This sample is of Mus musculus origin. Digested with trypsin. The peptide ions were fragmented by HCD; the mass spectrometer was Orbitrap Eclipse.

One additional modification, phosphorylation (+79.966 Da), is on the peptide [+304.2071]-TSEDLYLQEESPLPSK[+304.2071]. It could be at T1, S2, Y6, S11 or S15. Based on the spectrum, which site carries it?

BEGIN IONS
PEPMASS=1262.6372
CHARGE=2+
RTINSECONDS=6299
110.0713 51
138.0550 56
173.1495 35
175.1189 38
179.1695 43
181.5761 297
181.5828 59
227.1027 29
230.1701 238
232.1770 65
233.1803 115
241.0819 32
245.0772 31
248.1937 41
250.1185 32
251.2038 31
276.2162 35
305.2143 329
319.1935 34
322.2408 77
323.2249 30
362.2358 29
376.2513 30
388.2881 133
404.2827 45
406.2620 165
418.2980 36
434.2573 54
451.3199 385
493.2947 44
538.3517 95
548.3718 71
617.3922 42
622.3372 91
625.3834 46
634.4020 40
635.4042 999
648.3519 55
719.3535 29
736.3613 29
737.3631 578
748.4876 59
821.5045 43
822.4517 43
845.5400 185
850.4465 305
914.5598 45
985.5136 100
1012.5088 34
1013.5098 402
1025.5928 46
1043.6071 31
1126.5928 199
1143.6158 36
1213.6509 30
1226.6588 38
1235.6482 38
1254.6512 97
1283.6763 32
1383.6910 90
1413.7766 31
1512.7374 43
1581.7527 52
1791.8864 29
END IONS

Ion(s) y2 at 538.3517, y3 at 635.4042 and y5 at 845.5400: match for S11, no match for S15. Localization to S11 is in line with b6 at 1013.5098, b7 at 1126.5928 and b8 at 1254.6512; localization to Y6 is not. The signal assigned to b4 at 737.3631, b5 at 850.4465 and b6 at 1013.5098 is compatible with S11 and not with S2. With the modification at S11, the peptide reads [+304.2071]-TSEDLYLQEES[+79.9663]PLPSK[+304.2071].

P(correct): 0.99
Interpreted peaks: int(ED) = 245.0772; intact tag = 305.2143; b1 = 406.2620; y1 = 451.3199; b2 = 493.2947; y2 = 538.3517; y3-H2O = 617.3922; b3 = 622.3372; y3 = 635.4042; b4-H2O = 719.3535; b4 = 737.3631; y4 = 748.4876; a5 = 822.4517; y5 = 845.5400; b5 = 850.4465; y6-H3PO4 = 914.5598; a6 = 985.5136; b6 = 1013.5098; y7-H3PO4 = 1043.6071; b7 = 1126.5928; precursor-H3PO4++ = 1213.6509; a8 = 1226.6588; b8 = 1254.6512; b9 = 1383.6910; b10 = 1512.7374; b11-H3PO4 = 1581.7527; b13-H3PO4 = 1791.8864